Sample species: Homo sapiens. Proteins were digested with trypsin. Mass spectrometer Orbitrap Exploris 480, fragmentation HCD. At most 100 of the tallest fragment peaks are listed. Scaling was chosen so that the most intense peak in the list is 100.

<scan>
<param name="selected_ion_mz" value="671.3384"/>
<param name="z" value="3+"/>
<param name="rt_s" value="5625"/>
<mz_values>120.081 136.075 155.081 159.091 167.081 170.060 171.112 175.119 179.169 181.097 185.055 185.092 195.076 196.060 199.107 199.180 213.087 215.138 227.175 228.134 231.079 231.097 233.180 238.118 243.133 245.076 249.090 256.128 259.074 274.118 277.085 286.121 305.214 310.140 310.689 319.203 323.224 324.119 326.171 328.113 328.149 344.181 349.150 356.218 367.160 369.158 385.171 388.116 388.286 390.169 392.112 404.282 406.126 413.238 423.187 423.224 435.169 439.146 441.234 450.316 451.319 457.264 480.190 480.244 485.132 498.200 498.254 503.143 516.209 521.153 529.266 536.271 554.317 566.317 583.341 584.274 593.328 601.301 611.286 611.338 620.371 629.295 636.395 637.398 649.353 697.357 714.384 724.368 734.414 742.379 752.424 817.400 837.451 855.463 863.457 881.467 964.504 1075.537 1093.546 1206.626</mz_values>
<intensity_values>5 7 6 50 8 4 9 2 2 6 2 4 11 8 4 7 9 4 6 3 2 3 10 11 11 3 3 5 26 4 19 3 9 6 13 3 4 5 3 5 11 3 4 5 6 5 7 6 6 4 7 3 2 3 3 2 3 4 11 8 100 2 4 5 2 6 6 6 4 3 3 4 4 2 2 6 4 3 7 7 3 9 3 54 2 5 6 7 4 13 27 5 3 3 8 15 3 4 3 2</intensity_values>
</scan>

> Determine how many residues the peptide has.
14 amino acid residues.

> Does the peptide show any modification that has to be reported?
Yes, the following: oxidation on M10 and a TMTpro tag on K14.

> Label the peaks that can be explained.
155.081 = internal-GP, 159.091 = Imm-W, 171.112 = internal-PT-CO, 181.097 = internal-PT-H2O, 199.107 = internal-PT, 199.180 = internal-LL-CO, 213.087 = internal-TE-H2O, 215.138 = internal-EL-CO, 227.175 = internal-LL, 231.097 = internal-TE, 238.118 = internal-GPT-H2O, 243.133 = internal-EL, 245.076 = internal-ED, 249.090 = internal-EM(ox)-CO, 256.128 = internal-GPT, 259.074 = internal-EM(ox)-H2O, 277.085 = internal-EM(ox), 286.121 = b3, 305.214 = whole tag, 310.140 = internal-PTE-H2O, 310.689 = y2-NH3++, 319.203 = y2++, 326.171 = internal-TEL-H2O, 328.149 = internal-PTE, 344.181 = internal-TEL, 356.218 = internal-ELL, 369.158 = b4-H2O, 385.171 = internal-GPTE, 388.116 = internal-EM(ox)E-H2O, 390.169 = internal-IEM(ox), 392.112 = internal-M(ox)ED, 406.126 = internal-EM(ox)E, 441.234 = y4++, 451.319 = y1, 457.264 = internal-TELL, 498.200 = b5-H2O, 516.209 = b5, 521.153 = internal-EM(ox)ED, 554.317 = internal-PTELL, 601.301 = a6, 611.286 = b6-H2O, 620.371 = y2-NH3, 629.295 = b6, 637.398 = y2, 714.384 = a7, 724.368 = b7-H2O, 734.414 = y3-H2O, 742.379 = b7, 752.424 = y3, 837.451 = b8-H2O, 855.463 = b8, 863.457 = y4-H2O, 881.467 = y4, 964.504 = y5-CH4SO, 1093.546 = y6-CH4SO, 1206.626 = y7-CH4SO

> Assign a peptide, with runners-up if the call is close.
MGPTELLIEM(ox)EDWK(tmtpro)
Match confidence: very high, 99%

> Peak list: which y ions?
y1, y2, y3 and y4.

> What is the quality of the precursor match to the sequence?
By calculation the m/z is 671.3395, which means an error of -1.6 ppm.